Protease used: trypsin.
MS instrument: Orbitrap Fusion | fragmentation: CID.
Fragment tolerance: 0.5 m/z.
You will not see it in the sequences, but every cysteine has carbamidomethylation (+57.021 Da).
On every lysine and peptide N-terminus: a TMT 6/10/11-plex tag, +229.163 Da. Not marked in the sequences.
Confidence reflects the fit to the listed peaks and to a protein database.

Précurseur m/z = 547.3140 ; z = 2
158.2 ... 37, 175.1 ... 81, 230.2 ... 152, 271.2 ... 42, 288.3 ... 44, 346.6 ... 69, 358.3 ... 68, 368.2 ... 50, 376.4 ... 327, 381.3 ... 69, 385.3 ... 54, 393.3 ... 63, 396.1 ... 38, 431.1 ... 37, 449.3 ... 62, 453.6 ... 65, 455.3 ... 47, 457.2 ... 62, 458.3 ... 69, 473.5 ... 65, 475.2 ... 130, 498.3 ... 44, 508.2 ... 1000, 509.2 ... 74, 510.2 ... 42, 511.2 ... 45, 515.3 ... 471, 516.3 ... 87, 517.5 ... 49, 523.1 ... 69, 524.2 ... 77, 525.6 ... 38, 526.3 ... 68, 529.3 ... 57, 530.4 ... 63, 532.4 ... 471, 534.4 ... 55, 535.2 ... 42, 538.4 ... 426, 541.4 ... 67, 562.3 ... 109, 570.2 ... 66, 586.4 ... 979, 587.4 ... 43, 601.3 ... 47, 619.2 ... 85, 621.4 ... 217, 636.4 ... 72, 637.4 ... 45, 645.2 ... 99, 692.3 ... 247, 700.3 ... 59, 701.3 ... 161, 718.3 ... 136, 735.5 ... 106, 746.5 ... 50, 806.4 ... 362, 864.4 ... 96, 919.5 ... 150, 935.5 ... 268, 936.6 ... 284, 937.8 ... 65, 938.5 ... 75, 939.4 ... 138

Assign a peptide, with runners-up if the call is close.
YDIANLR 0.99

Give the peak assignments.
175.1 y1
288.3 y2
586.4 y5
701.3 y6
393.3 b1
508.2 b2
621.4 b3
692.3 b4
806.4 b5
919.5 b6
158.2 y1-17
271.2 y2-17
385.3 y3-17
538.4 p-18^2
509.2 b2 M+1
587.4 y5 M+1

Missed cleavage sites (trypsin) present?
None present.